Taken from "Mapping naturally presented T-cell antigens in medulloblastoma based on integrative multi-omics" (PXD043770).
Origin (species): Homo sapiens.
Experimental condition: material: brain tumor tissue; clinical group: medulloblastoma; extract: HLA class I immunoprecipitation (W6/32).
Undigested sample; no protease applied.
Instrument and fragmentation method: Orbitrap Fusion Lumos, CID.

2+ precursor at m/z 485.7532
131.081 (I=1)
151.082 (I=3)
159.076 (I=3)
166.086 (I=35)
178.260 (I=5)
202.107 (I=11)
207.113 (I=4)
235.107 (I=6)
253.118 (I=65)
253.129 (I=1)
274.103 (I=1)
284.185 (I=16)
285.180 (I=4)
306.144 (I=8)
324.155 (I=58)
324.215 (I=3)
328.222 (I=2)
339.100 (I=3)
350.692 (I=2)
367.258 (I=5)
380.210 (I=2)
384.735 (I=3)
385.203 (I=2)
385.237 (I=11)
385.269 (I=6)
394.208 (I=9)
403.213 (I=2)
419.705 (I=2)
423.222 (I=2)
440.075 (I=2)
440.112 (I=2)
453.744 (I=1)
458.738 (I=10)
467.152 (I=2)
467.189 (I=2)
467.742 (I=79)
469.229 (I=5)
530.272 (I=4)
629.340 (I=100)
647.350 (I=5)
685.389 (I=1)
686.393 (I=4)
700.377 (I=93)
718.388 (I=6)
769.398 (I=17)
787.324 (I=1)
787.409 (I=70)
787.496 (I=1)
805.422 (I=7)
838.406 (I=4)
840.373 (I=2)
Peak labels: 629.340 b6-H2O, 700.377 b7-H2O, 787.409 b8-H2O, 253.118 y2, 324.155 y3, 166.086 y1, 394.208 b8-H2O^2, 306.144 y3-H2O, 805.422 b8, 718.388 b7, 235.107 y2-H2O, 647.350 b6, 530.272 b5-H2O, 159.076 internal-AS, 423.222 y4, 403.213 b8^2, 350.692 b7-H2O^2, 131.081 internal-AS-CO
Peptide candidates:
* EPAHIVASF, confident
Elemental formula: C45H67N11O13; Calculated mass: 969.4920 Da; Intensity explained: 69%; Cleavages seen: 4 of 8; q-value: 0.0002; Organism: Homo sapiens; Observed mass: 969.492 Da